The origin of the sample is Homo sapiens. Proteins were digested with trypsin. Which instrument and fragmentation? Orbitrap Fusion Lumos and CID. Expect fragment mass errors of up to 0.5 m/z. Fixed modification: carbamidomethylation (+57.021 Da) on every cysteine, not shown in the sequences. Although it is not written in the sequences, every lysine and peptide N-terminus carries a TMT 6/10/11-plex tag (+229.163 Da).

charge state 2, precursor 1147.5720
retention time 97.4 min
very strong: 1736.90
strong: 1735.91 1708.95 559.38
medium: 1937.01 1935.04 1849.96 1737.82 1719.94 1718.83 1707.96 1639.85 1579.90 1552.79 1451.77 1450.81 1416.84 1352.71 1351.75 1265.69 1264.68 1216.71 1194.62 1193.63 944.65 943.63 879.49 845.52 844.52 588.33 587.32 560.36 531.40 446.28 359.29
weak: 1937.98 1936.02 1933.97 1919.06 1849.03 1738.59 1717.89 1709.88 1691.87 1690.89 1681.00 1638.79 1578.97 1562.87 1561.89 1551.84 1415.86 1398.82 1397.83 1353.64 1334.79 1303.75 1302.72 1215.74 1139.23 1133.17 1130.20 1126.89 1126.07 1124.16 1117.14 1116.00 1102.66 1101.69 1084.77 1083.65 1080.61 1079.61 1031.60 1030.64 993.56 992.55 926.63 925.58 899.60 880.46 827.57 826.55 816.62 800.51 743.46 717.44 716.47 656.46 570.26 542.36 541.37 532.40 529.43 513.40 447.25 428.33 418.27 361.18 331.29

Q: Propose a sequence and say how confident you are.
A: ESLPSTVSANSLYEPEGER
Confidence: high

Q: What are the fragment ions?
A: [(331.29, "a1"), (359.29, "b1"), (361.18, "y3"), (418.27, "a2"), (428.33, "b2-18"), (446.28, "b2"), (447.25, "b2 M+1"), (531.40, "a3"), (541.37, "b3-18"), (542.36, "b3-18 M+1"), (559.38, "b3"), (560.36, "b3 M+1"), (570.26, "y5-17"), (587.32, "y5"), (588.33, "y5 M+1"), (656.46, "b4"), (716.47, "y6"), (717.44, "y6 M+1"), (743.46, "b5"), (826.55, "b6-18"), (844.52, "b6"), (879.49, "y7"), (880.46, "y7 M+1"), (925.58, "b7-18"), (943.63, "b7"), (944.65, "b7 M+1"), (992.55, "y8"), (1030.64, "b8"), (1079.61, "y9"), (1083.65, "b9-18"), (1084.77, "b9-18 M+1"), (1101.69, "b9"), (1193.63, "y10"), (1215.74, "b10"), (1264.68, "y11"), (1302.72, "b11"), (1351.75, "y12"), (1397.83, "b12-18"), (1398.82, "b12-17"), (1415.86, "b12"), (1450.81, "y13"), (1551.84, "y14"), (1561.89, "b13-17"), (1562.87, "b13-17 M+1"), (1578.97, "b13"), (1638.79, "y15"), (1690.89, "b14-17"), (1691.87, "b14-17 M+1"), (1707.96, "b14"), (1717.89, "y16-18"), (1718.83, "y16-17"), (1719.94, "y16-17 M+1"), (1735.91, "y16")]